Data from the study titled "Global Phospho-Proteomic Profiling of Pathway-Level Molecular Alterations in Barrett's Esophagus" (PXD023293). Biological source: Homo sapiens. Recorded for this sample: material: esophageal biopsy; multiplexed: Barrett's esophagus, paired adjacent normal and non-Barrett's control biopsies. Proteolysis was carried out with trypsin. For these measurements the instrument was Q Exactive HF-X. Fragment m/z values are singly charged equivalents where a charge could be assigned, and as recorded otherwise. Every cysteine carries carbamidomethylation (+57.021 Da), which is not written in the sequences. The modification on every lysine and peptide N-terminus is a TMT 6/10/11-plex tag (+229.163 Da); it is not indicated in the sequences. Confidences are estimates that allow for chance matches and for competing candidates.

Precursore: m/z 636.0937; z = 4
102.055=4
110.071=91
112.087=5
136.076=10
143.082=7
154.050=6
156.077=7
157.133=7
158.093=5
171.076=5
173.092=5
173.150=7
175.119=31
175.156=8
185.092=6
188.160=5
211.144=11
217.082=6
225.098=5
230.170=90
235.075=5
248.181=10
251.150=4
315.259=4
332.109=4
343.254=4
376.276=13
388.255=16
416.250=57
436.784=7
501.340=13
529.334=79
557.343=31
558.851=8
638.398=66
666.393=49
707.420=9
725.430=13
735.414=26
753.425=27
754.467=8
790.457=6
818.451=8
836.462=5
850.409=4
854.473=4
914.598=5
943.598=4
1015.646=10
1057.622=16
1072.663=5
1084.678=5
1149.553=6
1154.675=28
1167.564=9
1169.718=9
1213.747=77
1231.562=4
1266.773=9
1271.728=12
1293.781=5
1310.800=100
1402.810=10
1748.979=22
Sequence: WLHSM[Oxidation]TDDPPTTKPLTAR
Confidence: 0.98
Also possible: none in contention
PTMs: oxidation on M5
Elemental formula: C107[13C]8H183N27[15N]2O33S
Calculated monoisotopic mass: 2540.3463 Da
Precursor error: -0.2 ppm
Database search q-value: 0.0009
Protein: NADH dehydrogenase [ubiquinone] 1 alpha subcomplex subunit 12 (NDUFA12, Q9UI09)
Position in protein: 89-106
Protein's organism: Homo sapiens
Peak annotations: 175.119 -> y1 +R | 557.343 -> y5 | 914.598 -> y6 +K | 1015.646 -> y7 +T | 558.851 -> y8²⁺ +T | 1213.747 -> y9 +P | 1310.800 -> y10 +P | 416.250 -> b1 +W | 529.334 -> b2 +L | 666.393 -> b3 +H | 753.425 -> b4 +S | 1231.562 -> b8 | 158.093 -> y1-NH3 | 1293.781 -> y10-NH3 | 735.414 -> b4-H2O | 836.462 -> b5-CH4SO | 1167.564 -> b8-CH4SO | 388.255 -> a1 | 501.340 -> a2 | 638.398 -> a3 | 725.430 -> a4 | 173.092 -> int TA | 211.144 -> int PL | 217.082 -> int TD | 225.098 -> int HS | 235.075 -> int SM[Oxidation] | 251.150 -> int LH | 332.109 -> int TDD | 754.467 -> int PPTTK | 110.071 -> imm(H) | 112.087 -> imm(R-NH3) | 230.170 -> cleaved tag